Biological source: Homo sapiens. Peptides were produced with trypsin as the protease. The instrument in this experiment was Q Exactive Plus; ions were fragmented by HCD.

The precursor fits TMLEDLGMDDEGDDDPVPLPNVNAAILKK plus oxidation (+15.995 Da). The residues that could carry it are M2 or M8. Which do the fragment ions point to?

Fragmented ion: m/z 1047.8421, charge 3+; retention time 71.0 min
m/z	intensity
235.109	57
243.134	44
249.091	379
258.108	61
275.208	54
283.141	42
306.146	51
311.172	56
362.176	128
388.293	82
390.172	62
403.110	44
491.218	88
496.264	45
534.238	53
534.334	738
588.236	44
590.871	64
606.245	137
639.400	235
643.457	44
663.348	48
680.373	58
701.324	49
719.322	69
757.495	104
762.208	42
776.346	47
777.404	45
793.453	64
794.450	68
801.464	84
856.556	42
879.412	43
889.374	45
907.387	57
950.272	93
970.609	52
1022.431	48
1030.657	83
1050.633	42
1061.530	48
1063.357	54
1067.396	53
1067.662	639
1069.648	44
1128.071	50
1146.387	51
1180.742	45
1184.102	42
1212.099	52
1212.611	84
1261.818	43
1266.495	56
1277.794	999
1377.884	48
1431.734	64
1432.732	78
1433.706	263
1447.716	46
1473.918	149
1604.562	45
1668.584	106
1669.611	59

Judged by b2+ at 249.091, b3+ at 362.176 and b5+ at 606.245, the fit is to M2 and not to M8. The site is M2, that is, TM[+15.9949]LEDLGMDDEGDDDPVPLPNVNAAILKK.

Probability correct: 99%
Explained peaks: int. LE (243.134) | b2+ (249.091) | y2+ (275.208) | int. PNV (311.172) | b3+ (362.176) | y3+ (388.293) | int. M[+15.9949]LE (390.172) | int. GDDD (403.110) | b4+ (491.218) | y10++ (534.334) | b5-H2O+ (588.236) | y11++ (590.871) | b5+ (606.245) | y12++ (639.400) | y6+ (643.457) | b6-H2O+ (701.324) | b6+ (719.322) | y7+ (757.495) | b7+ (776.346) | y8+ (856.556) | b8-H2O+ (889.374) | b8+ (907.387) | y9+ (970.609) | b9+ (1022.431) | y10-NH3+ (1050.633) | y10+ (1067.662) | y11+ (1180.742) | y23++ (1212.099) | y23++ iso1 (1212.611) | b11+ (1266.495) | y12+ (1277.794) | y14+ (1473.918) | b15+ (1668.584)